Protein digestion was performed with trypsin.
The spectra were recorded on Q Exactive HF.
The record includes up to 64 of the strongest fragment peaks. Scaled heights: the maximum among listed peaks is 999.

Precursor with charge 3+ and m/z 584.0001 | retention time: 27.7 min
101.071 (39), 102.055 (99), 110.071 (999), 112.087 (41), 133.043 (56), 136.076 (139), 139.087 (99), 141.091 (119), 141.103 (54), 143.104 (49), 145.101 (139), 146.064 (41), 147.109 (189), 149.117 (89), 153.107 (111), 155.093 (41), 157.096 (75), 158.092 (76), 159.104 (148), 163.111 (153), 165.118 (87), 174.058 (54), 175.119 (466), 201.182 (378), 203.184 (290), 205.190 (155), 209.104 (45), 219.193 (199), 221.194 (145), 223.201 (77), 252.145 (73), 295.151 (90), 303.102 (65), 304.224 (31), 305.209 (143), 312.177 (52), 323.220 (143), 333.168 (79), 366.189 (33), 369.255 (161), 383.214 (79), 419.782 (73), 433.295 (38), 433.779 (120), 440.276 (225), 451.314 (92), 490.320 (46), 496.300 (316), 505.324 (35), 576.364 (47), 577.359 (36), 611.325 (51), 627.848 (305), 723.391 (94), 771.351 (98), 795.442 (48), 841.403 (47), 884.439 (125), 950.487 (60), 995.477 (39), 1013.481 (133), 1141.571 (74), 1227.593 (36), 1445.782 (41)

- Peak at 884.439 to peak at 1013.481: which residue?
  Difference 129.042, in line with glutamate (E) (residue mass 129.043).

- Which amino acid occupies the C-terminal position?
  Arginine, i.e. R.

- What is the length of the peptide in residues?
  Its length is 9 residues.

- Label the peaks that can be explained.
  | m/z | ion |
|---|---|
| 110.07 | Imm-H |
| 175.12 | y(1) |
| 496.30 | y(4) |
| 627.85 | b(5)++ |
| 369.26 | b(1)++ |
| 305.21 | intact tag |
| 1013.48 | y(8) |
| 884.44 | y(7) |
| 433.78 | b(2)++ |
| 102.06 | Imm-E |
| 771.35 | y(6) |
| 295.15 | y(2)-NH3 |
| 383.21 | y(3) |
| 158.09 | y(1)-NH3 |
| 133.04 | Imm-C(cam) |
| 312.18 | y(2) |
| 611.33 | y(5) |
| 490.32 | b(3)++ |
| 209.10 | int. AH |
| 112.09 | Imm-R-NH3 |
| 995.48 | y(8)-H2O |
| 366.19 | y(3)-NH3 |

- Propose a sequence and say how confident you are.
  [iTRAQ8plex]-K[iTRAQ8plex]ELC[Carbamidomethyl]DIAHR, firm

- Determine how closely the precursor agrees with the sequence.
  That is an error of -1.8 ppm, since the calculated m/z is 584.0012.

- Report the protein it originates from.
  Fructose-bisphosphate aldolase (ALDOA, A0A8C2S6R2), residues 95 to 103.